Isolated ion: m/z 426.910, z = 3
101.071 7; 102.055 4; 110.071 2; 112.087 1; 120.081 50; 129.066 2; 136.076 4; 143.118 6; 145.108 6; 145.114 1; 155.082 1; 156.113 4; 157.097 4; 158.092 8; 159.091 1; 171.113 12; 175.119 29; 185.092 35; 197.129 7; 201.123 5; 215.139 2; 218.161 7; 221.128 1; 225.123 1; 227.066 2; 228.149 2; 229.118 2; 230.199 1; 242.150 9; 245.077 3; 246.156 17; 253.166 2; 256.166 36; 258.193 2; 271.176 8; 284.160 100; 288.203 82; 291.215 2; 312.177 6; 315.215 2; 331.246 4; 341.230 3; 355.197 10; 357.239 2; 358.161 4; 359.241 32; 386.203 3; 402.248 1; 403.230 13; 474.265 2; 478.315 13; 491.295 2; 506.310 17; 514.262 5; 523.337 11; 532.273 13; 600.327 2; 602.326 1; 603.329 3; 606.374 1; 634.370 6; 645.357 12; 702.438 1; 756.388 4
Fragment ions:
288.203  y(2)
120.081  imm. F
359.241  b(2)
175.119  y(1)
246.156  b(1)
506.310  b(3)
532.273  y(4)
403.230  y(3)
478.315  a(3)
645.357  y(5)
242.150  int(QL)
271.176  y(2)-NH3
158.092  y(1)-NH3
101.071  imm. Q
218.161  a(1)
145.108  tag ion
634.370  b(4)
514.262  y(4)-H2O
201.123  int(DL-CO)
331.246  a(2)
358.161  int(LED)
756.388  y(6)-NH3
102.055  imm. E
245.077  int(ED)
386.203  y(3)-NH3
341.230  b(2)-H2O
227.066  int(ED-H2O)
229.118  int(DL)
606.374  a(4)
112.087  imm. R-NH3
Best candidate: [+144.1021]-TLFQLEDLR, 99%
Modified residues: an iTRAQ 4-plex tag on the N-terminus
Chemical formula: C55[13C]3H95N14[15N]O17
Calculated monoisotopic mass: 1277.7101 Da
Explained intensity: 58%
Protein match: Unconventional myosin-Ib (Myo1b, P46735)

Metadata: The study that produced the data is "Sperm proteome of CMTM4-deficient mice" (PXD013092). This one is from Mus musculus. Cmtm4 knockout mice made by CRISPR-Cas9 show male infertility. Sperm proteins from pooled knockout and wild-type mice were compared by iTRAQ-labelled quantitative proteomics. Recorded for this sample: material: sperm; itraq mix: Cmtm4 knockout and wild type. Digestion was done with trypsin. The data come from Q Exactive.